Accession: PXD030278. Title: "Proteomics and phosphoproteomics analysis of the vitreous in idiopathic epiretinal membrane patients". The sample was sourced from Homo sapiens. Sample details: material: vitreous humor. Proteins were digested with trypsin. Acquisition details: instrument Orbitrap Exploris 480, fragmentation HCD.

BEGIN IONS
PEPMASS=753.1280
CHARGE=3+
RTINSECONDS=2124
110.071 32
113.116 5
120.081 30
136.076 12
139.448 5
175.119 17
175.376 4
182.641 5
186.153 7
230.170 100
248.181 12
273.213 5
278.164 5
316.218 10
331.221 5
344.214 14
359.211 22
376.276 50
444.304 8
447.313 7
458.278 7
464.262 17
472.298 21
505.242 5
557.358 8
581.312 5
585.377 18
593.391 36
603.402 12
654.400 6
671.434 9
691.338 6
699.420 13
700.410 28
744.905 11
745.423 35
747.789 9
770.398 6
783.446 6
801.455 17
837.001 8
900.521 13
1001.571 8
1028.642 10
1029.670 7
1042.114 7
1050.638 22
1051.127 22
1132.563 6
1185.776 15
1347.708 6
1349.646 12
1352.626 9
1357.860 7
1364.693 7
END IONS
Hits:
  [+229.1629]-ELLDTVTAPQK[+229.1629]NLK[+229.1629] [0.99]
Modified residues: a TMT 6/10/11-plex tag on the N-terminus, a TMT 6/10/11-plex tag on K11 and a TMT 6/10/11-plex tag on K14 | Chemical formula: C93[13C]12H180N21[15N]3O29 | Precursor error: -1.8 ppm | Cleavages seen: 10 of 13 | Taxon: Homo sapiens | Observed mass: 2256.362 Da | Residues whose order the peaks leave open: P9-K11, N12-L13
Matched peaks:
- 230.170: cleaved tag
- 331.221: a1
- 359.211: b1
- 376.276: y1
- 444.304: a2
- 472.298: b2
- 585.377: b3
- 593.391: y6(2+)
- 603.402: y3
- 700.410: b4
- 783.446: b5-18
- 801.455: b5
- 837.001: y11(2+)
- 900.521: b6
- 1001.571: b7
- 1185.776: y6
- 1357.860: y8